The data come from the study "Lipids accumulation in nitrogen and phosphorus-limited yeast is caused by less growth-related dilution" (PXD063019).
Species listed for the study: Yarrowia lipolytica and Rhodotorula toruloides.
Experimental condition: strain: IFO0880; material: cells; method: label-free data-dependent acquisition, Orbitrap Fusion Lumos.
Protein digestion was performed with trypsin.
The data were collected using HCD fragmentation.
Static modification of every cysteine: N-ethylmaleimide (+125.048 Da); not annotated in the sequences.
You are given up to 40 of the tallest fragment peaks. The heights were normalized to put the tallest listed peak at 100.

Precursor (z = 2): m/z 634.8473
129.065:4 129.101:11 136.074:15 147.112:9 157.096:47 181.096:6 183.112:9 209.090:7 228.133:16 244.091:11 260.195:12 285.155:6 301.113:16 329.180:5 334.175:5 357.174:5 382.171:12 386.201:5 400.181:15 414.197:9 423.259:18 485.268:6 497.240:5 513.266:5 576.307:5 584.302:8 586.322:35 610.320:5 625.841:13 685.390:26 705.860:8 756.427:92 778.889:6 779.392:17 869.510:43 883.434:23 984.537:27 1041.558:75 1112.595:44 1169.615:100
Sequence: VGAGDIAVYYLK (prob. 99%)
PTMs: none | Calculated mass: 1267.6812 Da | Intensity explained: 87% | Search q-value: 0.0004 | Neutral mass: 1267.680 Da
Assignments: 147.11 -> y1 | 260.20 -> y2 | 423.26 -> y3 | 586.32 -> y4 | 685.39 -> y5 | 756.43 -> y6 | 869.51 -> y7 | 984.54 -> y8 | 1041.56 -> y9 | 1112.60 -> y10 | 1169.62 -> y11 | 157.10 -> b2 | 228.13 -> b3 | 285.16 -> b4 | 400.18 -> b5 | 513.27 -> b6 | 584.30 -> b7 | 576.31 -> y11-H2O^2+ | 382.17 -> b5-H2O | 129.10 -> a2 | 485.27 -> a6 | 625.84 -> prec-H2O^2+ | 129.07 -> internal-GA | 244.09 -> internal-AGD | 301.11 -> internal-GAGD | 334.18 -> internal-AVY | 357.17 -> internal-AGDI | 497.24 -> internal-AVYY | 136.07 -> imm. Y